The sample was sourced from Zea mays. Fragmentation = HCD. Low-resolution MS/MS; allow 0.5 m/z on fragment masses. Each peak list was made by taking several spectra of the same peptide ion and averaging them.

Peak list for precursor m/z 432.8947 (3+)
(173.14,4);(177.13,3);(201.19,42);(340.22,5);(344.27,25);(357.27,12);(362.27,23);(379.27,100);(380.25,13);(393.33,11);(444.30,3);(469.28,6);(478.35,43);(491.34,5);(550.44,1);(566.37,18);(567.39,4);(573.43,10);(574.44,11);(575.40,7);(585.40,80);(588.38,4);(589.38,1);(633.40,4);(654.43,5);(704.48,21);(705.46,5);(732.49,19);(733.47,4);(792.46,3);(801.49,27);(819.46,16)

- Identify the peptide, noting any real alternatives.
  {"AREEVFSVFGR": "99%"}

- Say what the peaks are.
  379.27  y3
478.35  y4
357.27  b3
585.40  b5
732.49  b6
819.46  b7
362.27  y3-NH3
340.22  b3-NH3
469.28  b4-NH3
801.49  b7-H2O
704.48  a6
380.25  y3 13C
733.47  b6 13C